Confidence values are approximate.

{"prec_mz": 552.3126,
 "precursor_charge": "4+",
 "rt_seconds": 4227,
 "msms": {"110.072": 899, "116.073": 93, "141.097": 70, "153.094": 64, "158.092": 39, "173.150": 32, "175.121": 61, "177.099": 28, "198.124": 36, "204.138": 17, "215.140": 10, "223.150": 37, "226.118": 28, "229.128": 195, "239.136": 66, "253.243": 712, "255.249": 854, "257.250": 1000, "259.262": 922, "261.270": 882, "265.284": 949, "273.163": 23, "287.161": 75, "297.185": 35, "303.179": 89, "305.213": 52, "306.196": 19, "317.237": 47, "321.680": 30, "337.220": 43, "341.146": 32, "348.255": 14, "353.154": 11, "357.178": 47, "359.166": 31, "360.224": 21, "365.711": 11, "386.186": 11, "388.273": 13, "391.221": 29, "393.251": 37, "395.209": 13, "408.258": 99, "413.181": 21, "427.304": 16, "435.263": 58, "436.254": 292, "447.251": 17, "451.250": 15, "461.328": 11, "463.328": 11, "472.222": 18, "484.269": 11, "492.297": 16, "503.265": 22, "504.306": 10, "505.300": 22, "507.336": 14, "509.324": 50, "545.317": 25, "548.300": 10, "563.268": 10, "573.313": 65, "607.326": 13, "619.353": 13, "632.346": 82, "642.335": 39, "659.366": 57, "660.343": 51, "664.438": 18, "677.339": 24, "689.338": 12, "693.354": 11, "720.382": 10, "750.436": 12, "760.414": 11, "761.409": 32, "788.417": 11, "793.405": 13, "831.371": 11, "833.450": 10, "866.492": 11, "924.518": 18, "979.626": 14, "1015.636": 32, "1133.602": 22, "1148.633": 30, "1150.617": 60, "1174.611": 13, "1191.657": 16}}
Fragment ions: 175.121 -> y1 +R, 664.438 -> y3 +GK(+304.21), 866.492 -> y5 +SD, 484.269 -> y6++ +T, 545.317 -> y12+++, 436.254 -> b1 +(+304.21)-M, 573.313 -> b2 +H, 287.161 -> b2++, 660.343 -> b3 +S, 788.417 -> b4 +Q, 451.250 -> b5++ +I, 158.092 -> y1-NH3, 1191.657 -> y8-NH3, 642.335 -> b3-H2O, 386.186 -> b4-NH3++, 408.258 -> a1, 632.346 -> a3, 110.072 -> immonium H, 305.213 -> whole tag
Proposed peptide: (+304.21)-MHSQIPQITSDGK(+304.21)R
Estimated confidence: 0.99
Modifications: a TMTpro tag on the N-terminus and a TMTpro tag on K13 | Elemental formula: C82[13C]14H162N24[15N]4O28S | Theoretical neutral mass: 2205.2185 Da | Precursor error: +1.3 ppm | Explained intensity: 20% | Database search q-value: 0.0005

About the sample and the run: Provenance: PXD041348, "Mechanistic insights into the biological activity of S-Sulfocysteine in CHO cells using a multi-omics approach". Sample: Cricetulus griseus. Sample conditions: run type: fraction series; strain: CHO-K1 GS; material: cells; extract: tryptic peptides, high pH reversed-phase fraction; fraction: fraction 4. Peptides were produced with trypsin as the protease. Analysis was carried out on timsTOF Pro.